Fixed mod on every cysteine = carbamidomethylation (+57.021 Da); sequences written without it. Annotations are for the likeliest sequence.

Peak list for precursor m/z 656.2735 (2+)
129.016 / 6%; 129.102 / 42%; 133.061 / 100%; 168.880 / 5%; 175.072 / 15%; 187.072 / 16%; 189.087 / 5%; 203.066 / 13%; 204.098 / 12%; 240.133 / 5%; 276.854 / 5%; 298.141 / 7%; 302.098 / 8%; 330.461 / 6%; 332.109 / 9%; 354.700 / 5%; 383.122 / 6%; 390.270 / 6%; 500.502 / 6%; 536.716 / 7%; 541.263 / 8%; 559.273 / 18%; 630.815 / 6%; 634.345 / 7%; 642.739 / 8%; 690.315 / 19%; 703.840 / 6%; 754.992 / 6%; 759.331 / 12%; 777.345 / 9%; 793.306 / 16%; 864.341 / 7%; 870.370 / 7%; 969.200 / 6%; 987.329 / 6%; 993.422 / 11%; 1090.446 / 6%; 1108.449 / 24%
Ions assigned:
133.061	y1
204.098	y2
203.066	b2
559.273	b5
690.315	b6
777.345	b7
993.422	b9
1108.449	b10
187.072	y2-NH3
302.098	y3-NH3
298.141	b3-H2O
541.263	b5-H2O
759.331	b7-H2O
1090.446	b10-H2O
175.072	a2
189.087	int. ST
332.109	int. TDD
Peptide matches:
- DSIKDMSTDDAN (99%)
Formula: C50H82N14O25S; Calculated monoisotopic mass: 1310.5296 Da; Error: +2.1 ppm; Share of listed intensity explained: 63%; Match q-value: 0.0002; Source protein: Kinesin-like protein KIF20B isoform X1 (LOC113499871, A0A7E5W7P1); Protein positions: 744-755

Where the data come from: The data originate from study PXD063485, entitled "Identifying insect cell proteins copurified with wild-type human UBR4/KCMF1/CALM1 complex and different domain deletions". Species sampled: Trichoplusia ni. The sample: strain: High Five cells; material: purified recombinant human UBR4/KCMF1/CALM1 complex with copurified insect proteins; extract: HisTrap affinity and size-exclusion purification. The protein sample was treated with Asp-N for digestion. Tandem mass spectra were obtained on Orbitrap Exploris 480 by means of HCD fragmentation.